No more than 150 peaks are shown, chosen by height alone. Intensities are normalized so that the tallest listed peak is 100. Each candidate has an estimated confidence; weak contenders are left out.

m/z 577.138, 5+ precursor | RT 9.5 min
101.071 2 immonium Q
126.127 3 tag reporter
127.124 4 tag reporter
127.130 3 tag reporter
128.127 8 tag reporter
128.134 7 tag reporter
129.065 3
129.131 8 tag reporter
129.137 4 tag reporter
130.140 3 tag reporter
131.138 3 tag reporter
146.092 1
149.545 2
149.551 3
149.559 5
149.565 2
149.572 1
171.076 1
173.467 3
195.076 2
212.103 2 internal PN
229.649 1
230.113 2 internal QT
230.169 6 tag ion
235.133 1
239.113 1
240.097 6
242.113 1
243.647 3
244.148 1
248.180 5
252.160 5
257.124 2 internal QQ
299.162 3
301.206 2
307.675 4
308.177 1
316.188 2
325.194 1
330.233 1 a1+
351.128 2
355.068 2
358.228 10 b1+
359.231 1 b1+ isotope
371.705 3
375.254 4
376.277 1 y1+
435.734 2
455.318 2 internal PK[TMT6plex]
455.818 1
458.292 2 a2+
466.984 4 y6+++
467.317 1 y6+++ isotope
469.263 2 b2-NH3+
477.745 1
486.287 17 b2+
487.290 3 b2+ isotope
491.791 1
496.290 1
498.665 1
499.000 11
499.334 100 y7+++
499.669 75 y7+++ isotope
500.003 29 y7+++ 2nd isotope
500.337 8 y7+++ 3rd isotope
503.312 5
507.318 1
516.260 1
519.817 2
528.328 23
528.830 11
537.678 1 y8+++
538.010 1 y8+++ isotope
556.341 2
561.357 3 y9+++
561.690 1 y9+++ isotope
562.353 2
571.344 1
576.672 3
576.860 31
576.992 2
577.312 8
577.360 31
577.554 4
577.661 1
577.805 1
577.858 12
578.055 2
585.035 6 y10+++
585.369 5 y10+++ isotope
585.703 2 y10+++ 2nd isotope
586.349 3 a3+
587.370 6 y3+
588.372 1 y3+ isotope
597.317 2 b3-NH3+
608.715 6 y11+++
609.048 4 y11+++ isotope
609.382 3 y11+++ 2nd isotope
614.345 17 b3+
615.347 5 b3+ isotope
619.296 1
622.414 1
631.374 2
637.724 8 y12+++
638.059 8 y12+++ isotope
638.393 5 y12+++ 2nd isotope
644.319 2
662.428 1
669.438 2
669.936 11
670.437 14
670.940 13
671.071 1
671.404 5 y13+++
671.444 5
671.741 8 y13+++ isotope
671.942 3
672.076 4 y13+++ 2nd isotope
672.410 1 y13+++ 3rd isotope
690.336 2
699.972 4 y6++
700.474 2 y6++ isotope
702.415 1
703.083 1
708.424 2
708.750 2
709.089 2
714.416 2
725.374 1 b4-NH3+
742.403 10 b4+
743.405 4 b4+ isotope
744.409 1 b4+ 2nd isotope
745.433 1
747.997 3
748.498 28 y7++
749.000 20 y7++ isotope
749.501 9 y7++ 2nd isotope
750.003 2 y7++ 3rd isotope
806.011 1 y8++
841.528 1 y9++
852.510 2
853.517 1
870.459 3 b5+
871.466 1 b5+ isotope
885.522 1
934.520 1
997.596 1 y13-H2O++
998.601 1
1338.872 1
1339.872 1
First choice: [TMT6plex]-QQQQQTSAAADPPK[TMT6plex]K[TMT6plex]PNK[TMT6plex] (secure)
Mods: a TMT 6/10/11-plex tag on the N-terminus, a TMT 6/10/11-plex tag on K14, a TMT 6/10/11-plex tag on K15 and a TMT 6/10/11-plex tag on K18
Chemical formula: C114[13C]16H217N31[15N]4O37
Calculated mass: 2880.6593 Da
Cleavages seen: 14 of 17
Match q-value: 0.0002

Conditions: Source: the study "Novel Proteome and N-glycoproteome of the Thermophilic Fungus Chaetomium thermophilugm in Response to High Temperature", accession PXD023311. Taxonomy: Thermochaetoides thermophila. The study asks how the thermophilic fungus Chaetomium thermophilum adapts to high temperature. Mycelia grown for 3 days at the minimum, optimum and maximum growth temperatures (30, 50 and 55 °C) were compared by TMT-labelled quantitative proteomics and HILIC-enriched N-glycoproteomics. Sample conditions: strain: CGMCC 3.17990; material: mycelium; medium: CCM medium; time: 3 days growth; temperature: 30, 50 and 55 °C mixed in one TMT set; fraction: 14. Cleavage enzyme: trypsin. How were the spectra acquired? On Q Exactive Plus, using HCD.